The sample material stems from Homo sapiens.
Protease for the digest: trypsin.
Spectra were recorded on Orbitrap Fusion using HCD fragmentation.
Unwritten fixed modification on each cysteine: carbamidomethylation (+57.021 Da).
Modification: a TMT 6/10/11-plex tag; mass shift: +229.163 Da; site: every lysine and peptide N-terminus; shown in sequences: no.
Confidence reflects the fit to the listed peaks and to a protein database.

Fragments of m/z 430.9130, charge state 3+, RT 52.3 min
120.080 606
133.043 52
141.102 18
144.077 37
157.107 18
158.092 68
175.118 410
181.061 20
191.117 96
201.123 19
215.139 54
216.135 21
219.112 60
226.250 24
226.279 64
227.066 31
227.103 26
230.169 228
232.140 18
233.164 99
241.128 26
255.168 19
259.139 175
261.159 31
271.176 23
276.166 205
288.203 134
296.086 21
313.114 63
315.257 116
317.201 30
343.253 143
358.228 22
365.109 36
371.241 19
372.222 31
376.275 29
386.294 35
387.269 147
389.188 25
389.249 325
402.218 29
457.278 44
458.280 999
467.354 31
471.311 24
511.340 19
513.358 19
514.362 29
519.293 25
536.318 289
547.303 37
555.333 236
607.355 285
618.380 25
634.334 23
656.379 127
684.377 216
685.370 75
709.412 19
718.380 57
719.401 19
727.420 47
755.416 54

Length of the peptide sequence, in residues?
Its length is 9 residues.

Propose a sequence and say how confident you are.
IDPEAFITR, probability 99%

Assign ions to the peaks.
| m/z | ion |
|---|---|
| 120.080 | immonium F |
| 157.107 | y1-18 |
| 158.092 | y1-17 |
| 175.118 | y1 |
| 191.117 | int. AF-28 |
| 215.139 | int. IT |
| 219.112 | int. AF |
| 227.103 | int. PE |
| 230.169 | cleaved tag |
| 233.164 | int. FI-28 |
| 259.139 | y2-17 |
| 261.159 | int. FI |
| 276.166 | y2 |
| 315.257 | a1 |
| 343.253 | b1 |
| 371.241 | y3-18 |
| 372.222 | y3-17 |
| 389.249 | y3 |
| 458.280 | b2 |
| 519.293 | y4-17 |
| 536.318 | y4 |
| 555.333 | b3 |
| 607.355 | y5 |
| 656.379 | a4 |
| 684.377 | b4 |
| 718.380 | y6-18 |
| 727.420 | a5 |
| 755.416 | b5 |

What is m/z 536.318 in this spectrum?
m/z 536.318 is y4: the last 4 residues (FITR), charge 1+.

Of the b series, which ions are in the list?
b1, b2, b3, b4 and b5.

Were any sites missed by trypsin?
Missed sites: 0.